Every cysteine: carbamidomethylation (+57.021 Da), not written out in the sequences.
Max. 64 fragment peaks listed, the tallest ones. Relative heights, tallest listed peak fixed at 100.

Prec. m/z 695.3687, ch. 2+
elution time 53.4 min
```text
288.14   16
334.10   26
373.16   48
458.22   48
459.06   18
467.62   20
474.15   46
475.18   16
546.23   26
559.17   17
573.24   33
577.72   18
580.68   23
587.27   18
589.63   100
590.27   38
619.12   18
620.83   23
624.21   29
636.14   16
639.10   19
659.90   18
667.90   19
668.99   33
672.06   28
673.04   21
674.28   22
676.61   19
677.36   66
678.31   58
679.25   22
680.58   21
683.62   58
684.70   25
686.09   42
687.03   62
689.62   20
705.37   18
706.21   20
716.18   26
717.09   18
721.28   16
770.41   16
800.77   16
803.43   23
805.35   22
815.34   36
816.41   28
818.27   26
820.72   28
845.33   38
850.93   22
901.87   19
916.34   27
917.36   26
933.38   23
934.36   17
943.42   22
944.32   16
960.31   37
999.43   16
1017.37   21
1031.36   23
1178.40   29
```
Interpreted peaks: 373.16 = y3 +PEK, 474.15 = y4 +T, 587.27 = y5 +L, 716.18 = y6 +E, 815.34 = y7 +V, 943.42 = y8 +Q, 334.10 = b3 +FGE, 674.28 = b6 +LQV, 803.43 = b7 +E, 916.34 = b8 +L, 1017.37 = b9 +T, 999.43 = b9-H2O, 686.09 = precursor-H2O(2+), 475.18 = y4+i, 944.32 = y8+i
Best match: FGELQVELTPEK
Conf.: secure
Other possibilities: -
Molecular formula: C63H100N14O21
Theoretical neutral mass: 1388.7187 Da
Mass error: +2.9 ppm
Explained intensity: 23%
Cleavages seen: 7 of 11
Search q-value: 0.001
Observed mass: 1388.723 Da
Order not fixed by the main ion series: F1-E3, P10-K12

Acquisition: Proteins were digested with trypsin. Method used for fragmentation: CID. Expect fragment mass errors of up to 0.5 m/z.